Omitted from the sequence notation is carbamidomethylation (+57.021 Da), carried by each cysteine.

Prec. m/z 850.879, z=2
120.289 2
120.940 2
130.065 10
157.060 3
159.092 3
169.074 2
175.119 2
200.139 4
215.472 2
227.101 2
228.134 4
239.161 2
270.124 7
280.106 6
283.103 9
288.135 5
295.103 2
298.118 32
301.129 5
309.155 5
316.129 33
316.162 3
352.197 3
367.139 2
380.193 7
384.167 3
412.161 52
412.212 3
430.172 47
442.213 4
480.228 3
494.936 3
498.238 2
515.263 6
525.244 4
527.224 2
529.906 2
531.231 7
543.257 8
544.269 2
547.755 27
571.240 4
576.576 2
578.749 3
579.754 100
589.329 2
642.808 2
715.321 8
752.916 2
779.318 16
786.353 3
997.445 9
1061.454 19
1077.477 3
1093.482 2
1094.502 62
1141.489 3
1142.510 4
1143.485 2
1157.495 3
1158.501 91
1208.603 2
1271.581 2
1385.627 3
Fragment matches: 175.119 = y1; 779.318 = y6; 1061.454 = y9; 531.231 = y9^2; 1158.501 = y10; 579.754 = y10^2; 1271.581 = y11; 1385.627 = y12; 786.353 = y13^2; 316.129 = b2; 430.172 = b3; 543.257 = b4; 715.321 = y6-64; 997.445 = y9-64; 1094.502 = y10-64; 1141.489 = y10-17; 547.755 = y10-64^2; 571.240 = y10-17^2; 298.118 = b2-18; 412.161 = b3-18; 525.244 = b4-18; 288.135 = a2; 515.263 = a4; 200.139 = internal-NL-28; 228.134 = internal-NL; 301.129 = internal-WN; 309.155 = internal-PPN; 380.193 = internal-PPNA; 159.092 = immonium W; 544.269 = b4 13C; 1142.510 = y10-17 13C
ID: EWNLPPNAPACM[Oxidation]ER
Reliability: very strong
Chemical formula: C72H109N21O23S2 | Calculated monoisotopic mass: 1699.7447 Da | Explained intensity: 85% | Protein: Methylosome protein WDR77 (WDR77, Q9BQA1) | Location: 16-29 | Protein's organism: Homo sapiens | Neutral mass: 1699.743 Da

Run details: Sample from Homo sapiens. Instrument: Q Exactive.